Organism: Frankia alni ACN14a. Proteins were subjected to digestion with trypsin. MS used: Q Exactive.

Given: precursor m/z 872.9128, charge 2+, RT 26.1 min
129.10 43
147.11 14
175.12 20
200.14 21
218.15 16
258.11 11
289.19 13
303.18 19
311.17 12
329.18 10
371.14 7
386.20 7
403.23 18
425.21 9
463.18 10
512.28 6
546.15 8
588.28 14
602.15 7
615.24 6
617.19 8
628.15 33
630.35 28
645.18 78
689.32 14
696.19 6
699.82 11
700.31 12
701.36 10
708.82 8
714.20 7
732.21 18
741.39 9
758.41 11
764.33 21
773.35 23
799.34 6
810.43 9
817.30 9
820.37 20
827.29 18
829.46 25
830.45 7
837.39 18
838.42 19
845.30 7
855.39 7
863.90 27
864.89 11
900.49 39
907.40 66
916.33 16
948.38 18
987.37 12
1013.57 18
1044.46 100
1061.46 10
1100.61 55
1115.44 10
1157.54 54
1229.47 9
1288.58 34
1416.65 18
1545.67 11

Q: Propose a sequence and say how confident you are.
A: AKEQMLHSMTYSYR, high, 99%

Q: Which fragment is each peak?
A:
| m/z | ion |
|---|---|
| 175.12 | y1 +R |
| 425.21 | y3 +SY |
| 689.32 | y5 +TY |
| 820.37 | y6 +M |
| 907.40 | y7 +S |
| 1044.46 | y8 +H |
| 1288.58 | y10 +ML |
| 1416.65 | y11 +Q |
| 708.82 | y11++ |
| 1545.67 | y12 +E |
| 773.35 | y12++ |
| 837.39 | y13++ +K |
| 200.14 | b2 +AK |
| 329.18 | b3 +E |
| 588.28 | b5 +QM |
| 701.36 | b6 +L |
| 838.42 | b7 +H |
| 1157.54 | b10 +SMT |
| 699.82 | y11-H2O++ |
| 700.31 | y11-NH3++ |
| 764.33 | y12-H2O++ |
| 311.17 | b3-H2O |
| 810.43 | a7 |
| 863.90 | prec-H2O++ |
| 258.11 | internal EQ |
| 386.20 | internal KEQ |

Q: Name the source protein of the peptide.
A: Large ribosomal subunit protein bL20 (rplT, Q0RFA0), residues 35 to 48.